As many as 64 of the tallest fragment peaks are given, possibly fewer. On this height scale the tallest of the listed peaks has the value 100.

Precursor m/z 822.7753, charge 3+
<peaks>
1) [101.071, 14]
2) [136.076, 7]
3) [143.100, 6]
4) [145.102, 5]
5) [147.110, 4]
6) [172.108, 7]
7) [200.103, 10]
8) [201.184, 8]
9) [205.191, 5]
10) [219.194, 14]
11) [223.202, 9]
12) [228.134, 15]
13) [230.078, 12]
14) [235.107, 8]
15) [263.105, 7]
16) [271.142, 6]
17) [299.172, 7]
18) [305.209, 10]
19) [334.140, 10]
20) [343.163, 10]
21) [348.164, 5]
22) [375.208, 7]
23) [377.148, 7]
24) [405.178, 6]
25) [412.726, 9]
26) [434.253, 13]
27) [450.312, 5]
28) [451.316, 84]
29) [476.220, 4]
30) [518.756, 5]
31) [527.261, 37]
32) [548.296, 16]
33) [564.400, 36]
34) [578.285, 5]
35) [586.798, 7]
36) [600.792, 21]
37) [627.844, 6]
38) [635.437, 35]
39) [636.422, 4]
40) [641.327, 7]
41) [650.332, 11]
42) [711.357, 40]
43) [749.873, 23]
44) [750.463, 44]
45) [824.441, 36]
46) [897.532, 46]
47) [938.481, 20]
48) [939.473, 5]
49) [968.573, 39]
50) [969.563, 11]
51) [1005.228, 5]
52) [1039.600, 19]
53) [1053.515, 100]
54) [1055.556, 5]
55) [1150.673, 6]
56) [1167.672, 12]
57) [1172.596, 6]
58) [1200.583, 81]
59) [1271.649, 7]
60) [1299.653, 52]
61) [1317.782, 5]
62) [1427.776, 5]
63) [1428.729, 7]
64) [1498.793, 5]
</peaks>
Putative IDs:
- [+304.2054]-ENYLNN[+0.9840]FVQAAFDAIK[+304.2054]	0.90
- [+304.2054]-ENYLN[+0.9840]NFVQAAFDAIK[+304.2054]	0.10
These differ only in where the modification sits.
PTMs: an iTRAQ 8-plex tag on the N-terminus, deamidation on N6 and an iTRAQ 8-plex tag on K16
Monoisotopic mass: 2465.3052 Da
Mass error: -0.5 ppm
Organism: Phaeodactylum tricornutum
Observed mass: 2465.304 Da
Order taken from the database: none
Peak assignments under the best match:
mz,ion
451.316,y1
564.400,y2
635.437,y3
750.463,y4
897.532,y5
968.573,y6
1039.600,y7
1167.672,y8
434.253,b1
548.296,b2
711.357,b3
824.441,b4
938.481,b5
1053.515,b6
1200.583,b7
1299.653,b8
1271.649,a8
172.108,internal QA-CO
200.103,internal QA
228.134,internal LN
230.078,internal NN[+0.9840]
299.172,internal VQA
334.140,internal AFD
405.178,internal AAFD
101.071,immonium Q
136.076,immonium Y
305.209,cleaved tag

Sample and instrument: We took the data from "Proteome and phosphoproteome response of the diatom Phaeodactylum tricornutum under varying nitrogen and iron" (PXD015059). Origin (species): Phaeodactylum tricornutum. Experimental condition: material: cells. The proteins were cleaved with trypsin. Data were collected on LTQ Orbitrap Velos.